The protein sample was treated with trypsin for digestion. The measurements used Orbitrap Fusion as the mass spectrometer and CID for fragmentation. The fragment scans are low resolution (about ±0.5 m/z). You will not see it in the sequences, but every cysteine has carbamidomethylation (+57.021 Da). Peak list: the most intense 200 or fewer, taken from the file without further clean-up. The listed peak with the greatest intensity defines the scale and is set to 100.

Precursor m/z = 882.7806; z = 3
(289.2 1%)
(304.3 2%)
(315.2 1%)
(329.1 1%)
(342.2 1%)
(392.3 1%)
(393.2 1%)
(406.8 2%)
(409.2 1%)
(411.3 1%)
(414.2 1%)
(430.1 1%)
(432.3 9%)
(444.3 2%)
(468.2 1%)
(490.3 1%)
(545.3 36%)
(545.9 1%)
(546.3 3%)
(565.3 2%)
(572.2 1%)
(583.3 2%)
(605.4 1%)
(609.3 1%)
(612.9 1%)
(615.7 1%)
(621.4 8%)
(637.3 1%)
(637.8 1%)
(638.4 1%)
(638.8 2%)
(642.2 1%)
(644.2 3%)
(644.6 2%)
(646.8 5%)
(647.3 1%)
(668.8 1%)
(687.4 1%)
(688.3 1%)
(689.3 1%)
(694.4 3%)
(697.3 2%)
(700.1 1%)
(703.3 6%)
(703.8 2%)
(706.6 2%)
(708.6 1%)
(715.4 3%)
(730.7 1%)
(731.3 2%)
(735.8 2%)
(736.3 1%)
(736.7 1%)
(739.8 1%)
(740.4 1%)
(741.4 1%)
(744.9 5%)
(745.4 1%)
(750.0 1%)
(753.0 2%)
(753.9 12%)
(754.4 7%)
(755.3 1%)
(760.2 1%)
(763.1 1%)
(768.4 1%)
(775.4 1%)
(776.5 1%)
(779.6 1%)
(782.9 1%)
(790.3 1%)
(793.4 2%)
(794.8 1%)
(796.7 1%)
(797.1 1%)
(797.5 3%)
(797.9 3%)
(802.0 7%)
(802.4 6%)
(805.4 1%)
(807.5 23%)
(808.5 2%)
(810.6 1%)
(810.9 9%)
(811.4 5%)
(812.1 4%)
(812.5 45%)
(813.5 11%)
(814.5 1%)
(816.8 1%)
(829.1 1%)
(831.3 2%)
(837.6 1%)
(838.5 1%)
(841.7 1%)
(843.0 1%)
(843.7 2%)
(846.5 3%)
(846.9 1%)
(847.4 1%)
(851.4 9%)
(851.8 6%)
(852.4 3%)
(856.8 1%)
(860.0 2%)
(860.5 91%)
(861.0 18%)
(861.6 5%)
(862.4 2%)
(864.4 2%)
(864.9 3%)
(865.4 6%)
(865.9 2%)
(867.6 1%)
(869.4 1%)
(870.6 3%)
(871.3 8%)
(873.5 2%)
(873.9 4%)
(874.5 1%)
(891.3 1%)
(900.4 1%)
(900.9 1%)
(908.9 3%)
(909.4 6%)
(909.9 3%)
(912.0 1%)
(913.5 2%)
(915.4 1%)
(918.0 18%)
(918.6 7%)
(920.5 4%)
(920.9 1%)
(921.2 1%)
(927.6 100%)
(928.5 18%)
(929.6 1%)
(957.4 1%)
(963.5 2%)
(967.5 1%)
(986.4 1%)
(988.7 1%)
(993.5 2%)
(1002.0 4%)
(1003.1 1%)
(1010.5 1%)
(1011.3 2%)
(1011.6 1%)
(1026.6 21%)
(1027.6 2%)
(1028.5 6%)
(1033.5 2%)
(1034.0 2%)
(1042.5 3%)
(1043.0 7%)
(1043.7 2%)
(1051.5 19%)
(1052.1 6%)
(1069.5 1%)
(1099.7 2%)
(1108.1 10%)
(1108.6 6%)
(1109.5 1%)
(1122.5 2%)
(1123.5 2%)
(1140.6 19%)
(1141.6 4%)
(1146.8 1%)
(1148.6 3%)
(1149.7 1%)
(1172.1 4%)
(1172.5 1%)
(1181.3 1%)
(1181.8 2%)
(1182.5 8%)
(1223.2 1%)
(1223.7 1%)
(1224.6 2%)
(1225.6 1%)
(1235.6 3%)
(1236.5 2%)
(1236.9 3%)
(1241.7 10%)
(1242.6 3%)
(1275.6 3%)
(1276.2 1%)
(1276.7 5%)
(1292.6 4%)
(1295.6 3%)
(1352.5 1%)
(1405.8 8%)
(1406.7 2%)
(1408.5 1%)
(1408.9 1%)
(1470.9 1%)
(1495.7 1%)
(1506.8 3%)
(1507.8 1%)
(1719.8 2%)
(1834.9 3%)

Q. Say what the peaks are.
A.
304.3 → y2
432.3 → y3
545.3 → y4
644.6 → y5
715.4 → y6
812.5 → y7
406.8 → y7^2
927.6 → y8
1026.6 → y9
1140.6 → y10
1241.7 → y11
621.4 → y11^2
920.5 → y17^2
1182.5 → y22^2
694.4 → b7
1033.5 → b10
1148.6 → b11
1235.6 → b12
1292.6 → b13
646.8 → b13^2
1405.8 → b14
1506.8 → b15
753.9 → b15^2
810.9 → b16^2
860.5 → b17^2
1834.9 → b18
918.0 → b18^2
1002.0 → b20^2
1051.5 → b21^2
1108.1 → b22^2
1172.1 → b23^2
744.9 → b15-18^2
802.0 → b16-18^2
851.4 → b17-18^2
807.5 → b8 or y15^2
813.5 → y7 iso1
928.5 → y8 iso1
1027.6 → y9 iso1
1141.6 → y10 iso1
1149.7 → b11 iso1
1236.5 → b12 iso1
1242.6 → y11 iso1
1406.7 → b14 iso1
1507.8 → b15 iso1

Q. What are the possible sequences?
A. AVLSAHDLPEDSGLTNVDPAVLQER - 99%

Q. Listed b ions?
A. b7, b10, b11, b12, b13, b14, b15, b16, b17, b18, b20, b21, b22 and b23.

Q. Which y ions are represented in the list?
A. y2, y3, y4, y5, y6, y7, y8, y9, y10, y11, y17 and y22.

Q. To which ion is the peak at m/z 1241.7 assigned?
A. Peak at m/z 1241.7, assigned y11: the last 11 residues (TNVDPAVLQER), charge 1+.

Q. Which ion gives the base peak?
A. It is y8 at m/z 927.6: the last 8 residues (DPAVLQER), charge 1+.